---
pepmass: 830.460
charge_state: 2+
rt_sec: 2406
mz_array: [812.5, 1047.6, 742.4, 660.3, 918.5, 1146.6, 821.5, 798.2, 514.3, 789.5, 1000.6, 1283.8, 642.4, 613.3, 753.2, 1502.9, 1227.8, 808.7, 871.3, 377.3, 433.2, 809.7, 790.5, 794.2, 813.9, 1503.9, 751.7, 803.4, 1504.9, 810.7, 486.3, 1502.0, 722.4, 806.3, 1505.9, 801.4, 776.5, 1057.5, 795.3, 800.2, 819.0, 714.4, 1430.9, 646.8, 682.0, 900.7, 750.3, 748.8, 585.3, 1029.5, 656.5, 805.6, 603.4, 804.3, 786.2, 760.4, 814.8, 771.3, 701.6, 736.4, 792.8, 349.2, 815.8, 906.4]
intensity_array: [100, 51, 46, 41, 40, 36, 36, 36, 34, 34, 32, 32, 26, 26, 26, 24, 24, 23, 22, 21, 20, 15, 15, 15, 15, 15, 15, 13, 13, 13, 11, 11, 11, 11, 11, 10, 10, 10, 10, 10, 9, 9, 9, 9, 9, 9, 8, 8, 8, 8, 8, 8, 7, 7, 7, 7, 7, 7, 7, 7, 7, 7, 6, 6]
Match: [TMT6plex]-FHVEEEGK[Acetyl]GK[TMT6plex]
Probability correct: 99%
Modified residues: a TMT 6/10/11-plex tag on the N-terminus, acetylation on K8 and a TMT 6/10/11-plex tag on K10; Formula: C69[13C]8H120N16[15N]2O22; Share of listed intensity explained: 49%; Bond coverage: 8 of 9; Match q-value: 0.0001; Taxon: Homo sapiens; Neutral mass: 1658.905 Da; Order taken from the database: G9-K10
Ions assigned: 433.2 -> y2; 603.4 -> y3; 660.3 -> y4; 789.5 -> y5; 918.5 -> y6; 1047.6 -> y7; 1146.6 -> y8; 1283.8 -> y9; 377.3 -> b1; 514.3 -> b2; 613.3 -> b3; 742.4 -> b4; 1000.6 -> b6; 1057.5 -> b7; 1227.8 -> b8; 349.2 -> a1; 486.3 -> a2; 714.4 -> a4; 642.4 -> y9(2+) or y4-H2O; 821.5 -> parent-H2O(2+); 790.5 -> y5 iso1

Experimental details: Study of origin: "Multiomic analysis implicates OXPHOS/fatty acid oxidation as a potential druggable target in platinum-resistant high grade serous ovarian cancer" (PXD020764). The specimen is from Homo sapiens. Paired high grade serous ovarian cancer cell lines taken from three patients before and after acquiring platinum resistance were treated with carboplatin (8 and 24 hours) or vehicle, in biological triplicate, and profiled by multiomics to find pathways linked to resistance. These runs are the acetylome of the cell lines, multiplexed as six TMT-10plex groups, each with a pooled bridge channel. Cell lysates digested, acetyl-lysine peptides enriched with an antibody, TMT-10plex labelled with a pooled bridge channel, analysed by LC-MS/MS on an Orbitrap Fusion. Sample details: material: cells; health: high grade serous ovarian cancer; extract: acetyl-lysine peptide enrichment (acetylome); multiplexed conditions: cell line pairs (platinum-sensitive and resistant), carboplatin 8 h, 24 h or vehicle, plus bridge channel. The protease here was trypsin. The peptide ions were fragmented by CID; the mass spectrometer was Orbitrap Fusion. The fragment scans are low resolution (about ±0.5 m/z).